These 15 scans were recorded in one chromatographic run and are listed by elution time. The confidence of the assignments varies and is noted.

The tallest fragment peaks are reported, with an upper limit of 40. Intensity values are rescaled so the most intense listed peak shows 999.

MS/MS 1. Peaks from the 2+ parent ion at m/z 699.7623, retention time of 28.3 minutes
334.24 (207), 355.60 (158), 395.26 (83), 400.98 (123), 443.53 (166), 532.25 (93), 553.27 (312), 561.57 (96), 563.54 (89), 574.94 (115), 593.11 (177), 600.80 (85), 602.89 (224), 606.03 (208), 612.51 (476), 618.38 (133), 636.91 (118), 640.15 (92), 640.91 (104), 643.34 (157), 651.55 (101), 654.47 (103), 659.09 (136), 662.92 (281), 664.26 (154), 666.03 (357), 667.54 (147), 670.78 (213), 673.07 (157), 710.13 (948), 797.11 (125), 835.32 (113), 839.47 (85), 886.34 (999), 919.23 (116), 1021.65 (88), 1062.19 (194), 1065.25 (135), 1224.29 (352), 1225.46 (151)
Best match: unknown

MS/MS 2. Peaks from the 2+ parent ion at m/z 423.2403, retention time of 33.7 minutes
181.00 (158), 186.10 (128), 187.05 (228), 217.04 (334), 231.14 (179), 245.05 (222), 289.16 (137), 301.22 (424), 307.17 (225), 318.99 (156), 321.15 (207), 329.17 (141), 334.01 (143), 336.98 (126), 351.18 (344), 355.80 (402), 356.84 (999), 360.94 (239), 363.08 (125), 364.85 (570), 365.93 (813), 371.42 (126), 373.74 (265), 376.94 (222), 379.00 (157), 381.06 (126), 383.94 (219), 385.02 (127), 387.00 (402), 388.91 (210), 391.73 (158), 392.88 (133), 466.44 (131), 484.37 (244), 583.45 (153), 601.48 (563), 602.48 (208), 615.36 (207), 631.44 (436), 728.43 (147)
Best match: DEGKGKLV
Match confidence: more likely than not, 75%
Close rivals: -
Fragment annotation: 231.14 = y2, 601.48 = y6, 301.22 = y6(2+), 365.93 = y7(2+), 245.05 = b2, 615.36 = b6, 728.43 = b7, 364.85 = b7(2+), 217.04 = a2, 602.48 = y6 iso1

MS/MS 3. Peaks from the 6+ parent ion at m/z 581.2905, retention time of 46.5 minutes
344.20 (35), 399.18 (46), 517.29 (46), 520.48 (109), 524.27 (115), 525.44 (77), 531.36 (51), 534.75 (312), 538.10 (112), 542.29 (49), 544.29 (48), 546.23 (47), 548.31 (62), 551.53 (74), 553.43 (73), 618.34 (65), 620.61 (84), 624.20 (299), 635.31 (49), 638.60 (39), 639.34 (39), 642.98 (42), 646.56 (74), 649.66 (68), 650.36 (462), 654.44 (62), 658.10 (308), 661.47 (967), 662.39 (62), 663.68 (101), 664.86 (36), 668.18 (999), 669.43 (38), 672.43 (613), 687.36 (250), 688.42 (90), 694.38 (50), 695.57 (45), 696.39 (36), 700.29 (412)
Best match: DEKHKRQFEATENAKRKEEIEAQYREGY
Match confidence: about even, 60%
Close rivals: -
Fragment annotation: 524.27 = y4, 687.36 = y5, 624.20 = y15(3+), 688.42 = y5 iso1

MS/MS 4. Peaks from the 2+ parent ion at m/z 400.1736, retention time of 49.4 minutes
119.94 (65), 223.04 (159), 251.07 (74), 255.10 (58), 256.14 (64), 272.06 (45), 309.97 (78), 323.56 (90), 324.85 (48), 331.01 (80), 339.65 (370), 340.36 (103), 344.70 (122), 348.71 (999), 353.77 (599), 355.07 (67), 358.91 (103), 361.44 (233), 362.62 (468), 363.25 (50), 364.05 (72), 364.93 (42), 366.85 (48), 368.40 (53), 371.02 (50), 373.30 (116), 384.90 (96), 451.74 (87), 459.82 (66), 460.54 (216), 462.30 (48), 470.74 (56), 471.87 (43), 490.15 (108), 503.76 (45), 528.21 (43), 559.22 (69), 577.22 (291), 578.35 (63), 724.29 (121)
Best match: DRMSSFG
Match confidence: more likely than not, 80%
Close rivals: -
Fragment annotation: 223.04 = y2, 309.97 = y3, 528.21 = y5, 272.06 = b2, 490.15 = b4, 577.22 = b5, 724.29 = b6, 362.62 = b6(2+), 255.10 = b2-NH3, 559.22 = b5-H2O, 353.77 = b6-H2O(2+), 119.94 = imm F, 578.35 = b5 iso1

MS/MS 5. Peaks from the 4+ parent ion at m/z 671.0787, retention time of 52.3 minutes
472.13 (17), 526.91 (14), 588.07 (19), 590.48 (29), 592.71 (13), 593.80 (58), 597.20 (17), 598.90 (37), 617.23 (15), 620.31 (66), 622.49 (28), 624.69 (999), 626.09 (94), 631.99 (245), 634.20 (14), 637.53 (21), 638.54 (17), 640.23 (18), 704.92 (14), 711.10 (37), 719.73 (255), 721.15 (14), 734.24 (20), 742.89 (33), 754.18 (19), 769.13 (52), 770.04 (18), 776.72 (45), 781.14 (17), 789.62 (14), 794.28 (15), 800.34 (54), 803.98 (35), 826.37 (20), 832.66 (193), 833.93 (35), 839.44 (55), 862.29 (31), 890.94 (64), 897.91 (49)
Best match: no reliable match

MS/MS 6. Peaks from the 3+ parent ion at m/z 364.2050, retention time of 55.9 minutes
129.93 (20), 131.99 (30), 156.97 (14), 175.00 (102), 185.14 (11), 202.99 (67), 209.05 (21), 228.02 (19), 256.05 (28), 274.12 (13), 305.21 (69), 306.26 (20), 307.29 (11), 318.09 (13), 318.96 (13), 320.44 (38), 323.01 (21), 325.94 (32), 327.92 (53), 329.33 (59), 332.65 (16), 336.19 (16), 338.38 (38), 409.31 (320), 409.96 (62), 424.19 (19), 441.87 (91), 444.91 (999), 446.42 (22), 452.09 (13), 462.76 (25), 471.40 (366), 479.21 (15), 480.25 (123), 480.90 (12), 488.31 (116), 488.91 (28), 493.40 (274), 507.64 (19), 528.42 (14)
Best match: DSAYRRPLL
Match confidence: almost certain, 98%
Close rivals: -
Fragment annotation: 131.99 = y1, 327.92 = y5(2+), 409.31 = y6(2+), 444.91 = y7(2+), 488.31 = y8(2+), 202.99 = b2, 480.25 = b8(2+), 256.05 = b3-H2O, 471.40 = b8-H2O(2+), 175.00 = a2

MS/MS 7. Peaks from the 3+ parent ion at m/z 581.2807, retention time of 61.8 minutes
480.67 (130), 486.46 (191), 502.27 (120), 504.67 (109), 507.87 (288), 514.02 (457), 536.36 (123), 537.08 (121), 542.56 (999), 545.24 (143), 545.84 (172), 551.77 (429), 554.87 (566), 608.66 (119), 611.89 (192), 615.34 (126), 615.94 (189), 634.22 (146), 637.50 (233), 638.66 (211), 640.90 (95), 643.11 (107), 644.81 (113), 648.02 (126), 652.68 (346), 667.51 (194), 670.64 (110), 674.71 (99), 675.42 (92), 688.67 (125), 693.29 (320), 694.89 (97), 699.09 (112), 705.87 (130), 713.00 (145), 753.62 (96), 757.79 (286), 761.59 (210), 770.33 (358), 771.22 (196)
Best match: none found

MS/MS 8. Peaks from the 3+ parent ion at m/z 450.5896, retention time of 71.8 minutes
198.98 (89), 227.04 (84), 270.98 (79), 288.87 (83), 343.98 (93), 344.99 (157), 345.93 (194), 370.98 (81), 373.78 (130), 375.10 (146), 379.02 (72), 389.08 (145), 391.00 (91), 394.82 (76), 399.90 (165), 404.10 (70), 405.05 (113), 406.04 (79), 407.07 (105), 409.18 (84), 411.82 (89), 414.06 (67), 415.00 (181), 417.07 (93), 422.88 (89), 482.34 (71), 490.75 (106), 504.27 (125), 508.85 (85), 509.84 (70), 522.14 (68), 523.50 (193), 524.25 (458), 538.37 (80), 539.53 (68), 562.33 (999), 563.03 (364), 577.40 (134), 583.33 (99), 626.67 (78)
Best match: DRKLDIARLYS
Match confidence: less likely, 30%
Close rivals: -
Fragment annotation: 538.37 = y4, 407.07 = b7(2+)

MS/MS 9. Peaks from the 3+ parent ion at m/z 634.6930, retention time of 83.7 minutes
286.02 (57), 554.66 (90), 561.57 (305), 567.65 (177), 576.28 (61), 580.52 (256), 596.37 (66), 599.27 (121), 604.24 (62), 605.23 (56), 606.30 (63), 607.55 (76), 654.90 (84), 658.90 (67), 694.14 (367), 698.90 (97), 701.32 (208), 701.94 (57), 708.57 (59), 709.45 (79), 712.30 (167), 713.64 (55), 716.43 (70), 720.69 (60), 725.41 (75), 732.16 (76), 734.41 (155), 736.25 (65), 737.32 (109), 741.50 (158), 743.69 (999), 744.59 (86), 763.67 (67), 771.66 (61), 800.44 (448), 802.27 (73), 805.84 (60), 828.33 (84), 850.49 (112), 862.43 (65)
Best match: DSTIVFPRPLTRLVKC(+57.02)
Match confidence: highly likely, 90%
Close rivals: -
Fragment annotation: 694.14 = y11(2+), 743.69 = y12(2+), 800.44 = y13(2+), 850.49 = y14(2+), 567.65 = y14(3+), 862.43 = b15(2+), 734.41 = y12-H2O(2+), 561.57 = y14-H2O(3+), 286.02 = b3-H2O

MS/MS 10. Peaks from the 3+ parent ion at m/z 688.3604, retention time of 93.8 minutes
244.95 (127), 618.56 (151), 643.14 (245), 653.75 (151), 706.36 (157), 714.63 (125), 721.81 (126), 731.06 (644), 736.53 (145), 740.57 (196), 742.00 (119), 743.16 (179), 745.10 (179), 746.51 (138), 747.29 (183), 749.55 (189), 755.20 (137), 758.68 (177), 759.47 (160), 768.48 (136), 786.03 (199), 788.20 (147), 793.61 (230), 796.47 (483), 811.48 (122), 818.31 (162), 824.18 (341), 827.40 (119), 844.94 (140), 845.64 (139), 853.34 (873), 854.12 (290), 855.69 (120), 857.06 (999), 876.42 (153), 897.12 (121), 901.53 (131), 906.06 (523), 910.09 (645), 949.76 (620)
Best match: DELNMTGNALKGSRPILSF
Match confidence: highly likely, 90%
Close rivals: -
Fragment annotation: 876.42 = y8, 731.06 = y14(2+), 796.47 = y15(2+), 853.34 = y16(2+), 910.09 = y17(2+), 244.95 = b2, 906.06 = b17(2+), 949.76 = b18(2+), 897.12 = b17-H2O(2+)

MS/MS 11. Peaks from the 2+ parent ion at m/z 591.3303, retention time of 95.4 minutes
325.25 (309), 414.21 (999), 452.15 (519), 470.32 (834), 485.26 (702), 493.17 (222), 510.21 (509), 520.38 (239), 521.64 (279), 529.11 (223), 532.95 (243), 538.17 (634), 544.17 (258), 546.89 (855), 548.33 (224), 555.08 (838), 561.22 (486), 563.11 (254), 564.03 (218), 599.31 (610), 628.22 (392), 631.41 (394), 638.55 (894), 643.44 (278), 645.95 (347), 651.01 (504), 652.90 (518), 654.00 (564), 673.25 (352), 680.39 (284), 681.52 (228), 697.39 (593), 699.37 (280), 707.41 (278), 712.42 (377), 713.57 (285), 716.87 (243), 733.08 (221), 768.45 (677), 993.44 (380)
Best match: EINLINAPQVA
Match confidence: highly likely, 90%
Close rivals: -
Fragment annotation: 414.21 = y4, 485.26 = y5, 599.31 = y6, 712.42 = y7, 470.32 = b4, 697.39 = b6, 768.45 = b7, 993.44 = b9, 452.15 = b4-H2O, 680.39 = b6-NH3

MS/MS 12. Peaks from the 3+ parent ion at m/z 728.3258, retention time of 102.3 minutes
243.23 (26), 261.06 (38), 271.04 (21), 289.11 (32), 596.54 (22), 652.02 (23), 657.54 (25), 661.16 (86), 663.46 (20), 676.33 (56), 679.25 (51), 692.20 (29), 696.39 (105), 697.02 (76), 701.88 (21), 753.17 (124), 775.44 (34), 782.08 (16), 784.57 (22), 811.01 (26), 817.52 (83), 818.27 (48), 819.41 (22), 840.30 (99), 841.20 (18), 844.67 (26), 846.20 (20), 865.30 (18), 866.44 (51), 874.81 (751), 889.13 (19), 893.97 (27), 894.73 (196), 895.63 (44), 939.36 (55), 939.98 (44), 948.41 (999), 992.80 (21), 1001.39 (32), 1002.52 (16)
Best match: not identified

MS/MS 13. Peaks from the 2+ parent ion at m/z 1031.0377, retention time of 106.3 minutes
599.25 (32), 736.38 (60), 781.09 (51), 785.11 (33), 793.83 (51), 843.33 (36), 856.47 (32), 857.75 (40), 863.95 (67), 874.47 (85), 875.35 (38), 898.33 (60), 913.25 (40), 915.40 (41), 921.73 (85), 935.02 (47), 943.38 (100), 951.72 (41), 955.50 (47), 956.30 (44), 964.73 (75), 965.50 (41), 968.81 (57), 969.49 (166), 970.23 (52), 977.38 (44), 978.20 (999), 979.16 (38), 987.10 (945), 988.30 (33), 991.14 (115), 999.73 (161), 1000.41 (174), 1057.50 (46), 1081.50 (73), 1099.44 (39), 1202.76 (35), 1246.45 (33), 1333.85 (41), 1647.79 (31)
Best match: not identified

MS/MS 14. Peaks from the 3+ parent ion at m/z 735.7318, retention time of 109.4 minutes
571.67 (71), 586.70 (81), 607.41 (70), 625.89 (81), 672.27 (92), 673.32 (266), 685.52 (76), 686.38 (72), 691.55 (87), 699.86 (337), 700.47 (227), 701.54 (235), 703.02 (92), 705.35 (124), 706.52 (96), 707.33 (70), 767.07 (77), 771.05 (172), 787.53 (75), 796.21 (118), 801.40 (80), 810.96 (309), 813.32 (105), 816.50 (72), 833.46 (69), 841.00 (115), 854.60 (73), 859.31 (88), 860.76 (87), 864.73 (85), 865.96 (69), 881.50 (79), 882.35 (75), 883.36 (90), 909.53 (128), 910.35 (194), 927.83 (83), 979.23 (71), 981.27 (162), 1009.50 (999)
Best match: DEAKVPSVFEKIIYGSPVGIG
Match confidence: more likely than not, 70%
Close rivals: -
Fragment annotation: 881.50 = y17(2+), 981.27 = y19(2+), 672.27 = b12(2+), 1009.50 = b19(2+), 673.32 = b19(3+)

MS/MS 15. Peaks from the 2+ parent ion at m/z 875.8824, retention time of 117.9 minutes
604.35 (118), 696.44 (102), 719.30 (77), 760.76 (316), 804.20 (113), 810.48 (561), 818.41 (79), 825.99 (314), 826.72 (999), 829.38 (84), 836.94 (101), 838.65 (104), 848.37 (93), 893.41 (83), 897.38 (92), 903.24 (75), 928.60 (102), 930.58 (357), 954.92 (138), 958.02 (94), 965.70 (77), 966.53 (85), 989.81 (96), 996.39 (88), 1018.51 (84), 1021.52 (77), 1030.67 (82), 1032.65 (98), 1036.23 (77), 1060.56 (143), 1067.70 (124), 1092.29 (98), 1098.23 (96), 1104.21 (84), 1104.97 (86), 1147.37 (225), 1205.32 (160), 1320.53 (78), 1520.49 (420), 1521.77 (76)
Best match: unidentified

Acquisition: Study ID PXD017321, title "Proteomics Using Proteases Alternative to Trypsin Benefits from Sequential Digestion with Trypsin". The material is from Schizosaccharomyces pombe OY26. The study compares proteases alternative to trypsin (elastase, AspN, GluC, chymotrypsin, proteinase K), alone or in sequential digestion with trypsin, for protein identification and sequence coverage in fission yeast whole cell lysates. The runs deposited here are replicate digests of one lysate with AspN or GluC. The enzyme used for digestion was Asp-N. MS2 spectra: CID, acquired on LTQ Orbitrap Elite. Fragments were measured at unit resolution, so match them within 0.5 m/z.